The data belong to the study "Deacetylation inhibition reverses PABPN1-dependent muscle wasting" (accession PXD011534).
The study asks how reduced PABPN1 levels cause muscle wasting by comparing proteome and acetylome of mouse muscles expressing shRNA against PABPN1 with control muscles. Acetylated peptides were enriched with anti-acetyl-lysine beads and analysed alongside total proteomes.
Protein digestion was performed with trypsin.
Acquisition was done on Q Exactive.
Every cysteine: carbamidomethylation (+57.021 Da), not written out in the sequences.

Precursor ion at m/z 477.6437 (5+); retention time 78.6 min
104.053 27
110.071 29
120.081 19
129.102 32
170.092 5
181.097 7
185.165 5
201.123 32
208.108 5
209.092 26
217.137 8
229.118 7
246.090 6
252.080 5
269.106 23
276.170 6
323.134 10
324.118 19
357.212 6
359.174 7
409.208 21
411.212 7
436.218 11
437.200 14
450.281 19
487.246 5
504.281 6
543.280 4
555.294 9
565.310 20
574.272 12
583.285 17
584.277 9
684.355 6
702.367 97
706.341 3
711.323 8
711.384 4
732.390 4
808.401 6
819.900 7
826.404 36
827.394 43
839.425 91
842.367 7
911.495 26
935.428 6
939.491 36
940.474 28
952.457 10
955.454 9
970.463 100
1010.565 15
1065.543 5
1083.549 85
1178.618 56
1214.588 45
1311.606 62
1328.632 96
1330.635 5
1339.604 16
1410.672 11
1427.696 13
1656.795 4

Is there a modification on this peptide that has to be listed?
None to report.

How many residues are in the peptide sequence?
Number of residues: 19.

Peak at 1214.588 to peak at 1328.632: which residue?
gap=114.044; residue=asparagine (N); residue mass=114.043

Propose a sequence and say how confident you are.
1. QPDLFKDIVNMLMHHDRFK (almost certain)

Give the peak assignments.
104.05,immonium M
110.07,immonium H
120.08,immonium F
129.10,y1-H2O
201.12,int. DL-CO
208.11,b2-H2O
209.09,b2-NH3
229.12,int. DL
246.09,int. NM
269.11,int. MH
276.17,y2-H2O
323.13,b3-H2O
324.12,b3-NH3
357.21,int. KDI
359.17,int. NML
411.21,y6-H2O++
436.22,b4-H2O
437.20,b4-NH3
450.28,y3
504.28,int. DLFK
565.31,y4
583.29,b5-H2O
684.36,y5-H2O
702.37,y5
711.38,b6-H2O
819.90,y13-NH3++
826.40,b7-H2O
827.39,b7-NH3
839.43,y6
939.49,b8-H2O
940.47,b8-NH3
952.46,y7-H2O
970.46,y7
1065.54,y8-H2O
1083.55,y8
1214.59,y9
1311.61,y10-NH3
1328.63,y10
1410.67,y11-NH3
1427.70,y11